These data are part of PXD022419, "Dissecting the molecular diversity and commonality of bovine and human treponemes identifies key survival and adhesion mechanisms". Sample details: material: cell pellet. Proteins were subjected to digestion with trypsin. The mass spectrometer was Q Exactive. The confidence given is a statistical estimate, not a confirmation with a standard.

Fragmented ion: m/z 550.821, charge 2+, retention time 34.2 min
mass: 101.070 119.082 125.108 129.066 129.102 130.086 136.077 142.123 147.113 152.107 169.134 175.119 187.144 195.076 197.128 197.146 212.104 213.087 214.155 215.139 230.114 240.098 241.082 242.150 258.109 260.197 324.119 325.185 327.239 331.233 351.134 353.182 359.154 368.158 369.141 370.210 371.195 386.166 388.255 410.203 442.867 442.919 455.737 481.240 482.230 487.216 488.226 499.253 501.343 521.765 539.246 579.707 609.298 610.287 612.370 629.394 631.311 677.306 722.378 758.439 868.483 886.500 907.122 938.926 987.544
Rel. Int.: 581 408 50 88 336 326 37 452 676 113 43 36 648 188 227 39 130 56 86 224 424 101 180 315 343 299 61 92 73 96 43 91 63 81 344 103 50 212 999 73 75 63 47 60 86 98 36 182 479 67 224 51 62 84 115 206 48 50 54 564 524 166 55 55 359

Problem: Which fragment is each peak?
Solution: 388.255: y_4; 147.113: y_1; 187.144: a_2; 101.070: Imm-Q; 758.439: y_7; 868.483: y_8-H2O; 501.343: y_5; 230.114: int. TQ; 987.544: y_9; 258.109: int. QE; 129.102: y_1-H2O; 130.086: y_1-NH3; 242.150: int. QI; 260.197: y_2; 197.128: b_2-H2O; 215.139: b_2; 386.166: int. QEQ; 629.394: y_6; 499.253: int. QEQI; 886.500: y_8; 212.104: int. TQ-H2O; 612.370: y_6-NH3; 370.210: int. QIGA; 240.098: int. QE-H2O; 487.216: int. TQEQ; 331.233: y_3; 325.185: b_3-H2O; 353.182: int. EQI-H2O; 129.066: int. GA; 214.155: int. QI-CO; 368.158: int. QEQ-H2O; 359.154: int. TQE; 371.195: int. EQI

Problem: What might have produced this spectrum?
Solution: ITQEQIGAIK, firm

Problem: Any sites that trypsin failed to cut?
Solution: Zero missed sites.

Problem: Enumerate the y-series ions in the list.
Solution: y1, y2, y3, y4, y5, y6, y7, y8 and y9.

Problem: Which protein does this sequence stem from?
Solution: ABC3 transporter permease protein domain-containing protein (HMPREF9195_02237, A0AA87NPZ9, Treponema medium), residues 72 to 81.

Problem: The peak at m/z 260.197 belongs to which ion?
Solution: The peak at m/z 260.197 belongs to y_2, i.e. the last 2 residues (IK), charge 1+.